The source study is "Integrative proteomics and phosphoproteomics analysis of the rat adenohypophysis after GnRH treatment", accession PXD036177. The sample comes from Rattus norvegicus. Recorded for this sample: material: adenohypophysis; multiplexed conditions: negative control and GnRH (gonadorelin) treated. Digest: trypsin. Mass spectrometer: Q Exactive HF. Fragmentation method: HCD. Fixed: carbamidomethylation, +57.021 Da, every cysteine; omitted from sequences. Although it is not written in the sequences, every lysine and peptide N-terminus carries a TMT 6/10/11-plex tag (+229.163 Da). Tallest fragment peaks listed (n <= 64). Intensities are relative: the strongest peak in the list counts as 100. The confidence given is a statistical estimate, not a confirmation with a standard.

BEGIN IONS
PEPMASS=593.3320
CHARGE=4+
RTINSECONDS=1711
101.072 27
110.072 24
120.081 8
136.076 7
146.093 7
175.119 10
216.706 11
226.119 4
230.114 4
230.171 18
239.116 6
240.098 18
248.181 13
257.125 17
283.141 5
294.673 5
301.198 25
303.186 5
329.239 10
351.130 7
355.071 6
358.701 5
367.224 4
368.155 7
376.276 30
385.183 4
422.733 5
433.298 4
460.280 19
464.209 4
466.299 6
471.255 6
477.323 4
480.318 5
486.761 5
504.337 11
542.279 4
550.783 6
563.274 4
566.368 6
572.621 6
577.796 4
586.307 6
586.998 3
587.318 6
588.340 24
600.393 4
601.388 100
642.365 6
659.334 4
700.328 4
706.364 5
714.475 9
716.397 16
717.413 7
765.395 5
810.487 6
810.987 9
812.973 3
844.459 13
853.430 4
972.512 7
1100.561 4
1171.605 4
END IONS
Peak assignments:
376.276: y1 +K
504.337: y2 +Q
601.388: y3 +P
301.198: y3²⁺
714.475: y4 +L
329.239: b1 +V
460.280: b2 +M
588.340: b3 +Q
716.397: b4 +Q
844.459: b5 +Q
972.512: b6 +Q
1100.561: b7 +Q
1171.605: b8 +A
226.119: internal PQ
230.114: internal TQ
257.125: internal QQ
385.183: internal QQQ
101.072: Q immonium
230.171: tag ion
Possible peptides:
1) VMQQQQQATQQQLPQK - 0.99
Modifications: only the fixed ones
Error: +4.1 ppm
Backbone bonds with an ion: 12 of 15